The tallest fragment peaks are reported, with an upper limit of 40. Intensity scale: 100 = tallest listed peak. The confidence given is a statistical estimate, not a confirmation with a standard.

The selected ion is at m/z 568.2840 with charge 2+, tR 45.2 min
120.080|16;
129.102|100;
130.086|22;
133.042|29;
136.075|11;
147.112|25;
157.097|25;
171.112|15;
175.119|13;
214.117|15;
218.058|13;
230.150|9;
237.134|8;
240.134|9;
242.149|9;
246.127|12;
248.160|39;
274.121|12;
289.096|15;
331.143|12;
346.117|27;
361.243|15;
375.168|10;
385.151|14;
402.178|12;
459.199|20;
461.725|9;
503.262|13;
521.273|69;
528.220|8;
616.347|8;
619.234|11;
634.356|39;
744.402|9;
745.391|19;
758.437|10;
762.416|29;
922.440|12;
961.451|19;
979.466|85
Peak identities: {"a1": 129.102, "y1-NH3": 130.086, "immonium C(cam)": 133.042, "y1": 147.112, "b1": 157.097, "b2": 214.117, "int. GC[Carbamidomethyl]": 218.058, "y2-H2O": 230.150, "int. QI": 242.149, "int. IC[Carbamidomethyl]-CO": 246.127, "y2": 248.160, "int. IC[Carbamidomethyl]": 274.121, "int. C[Carbamidomethyl]Q": 289.096, "int. GC[Carbamidomethyl]Q": 346.117, "y3": 361.243, "int. C[Carbamidomethyl]LT": 375.168, "int. C[Carbamidomethyl]QI": 402.178, "int. GC[Carbamidomethyl]QI": 459.199, "y7++": 461.725, "y4-H2O": 503.262, "y4": 521.273, "y5-H2O": 616.347, "y5": 634.356, "y6-H2O": 744.402, "y6-NH3": 745.391, "y6": 762.416, "y7": 922.440, "y8-H2O": 961.451, "y8": 979.466}
Top hit: [Carbamyl]-LGC[Carbamidomethyl]QIC[Carbamidomethyl]LTK [very high]
PTMs: carbamylation on the N-terminus, carbamidomethylation on C3 and carbamidomethylation on C6
Monoisotopic mass: 1134.5526 Da
Backbone bonds with an ion: 8 of 8
Residues the ladder does not order: none

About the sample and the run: The sample material stems from Homo sapiens. Recorded for this sample: clinical group: histologically normal; time: fetal; material: testis; extract: basic reversed-phase peptide fractionation; method: basic reversed-phase fractionation, LTQ Orbitrap Elite; fraction: 08. The protease here was trypsin. Acquired with HCD fragmentation.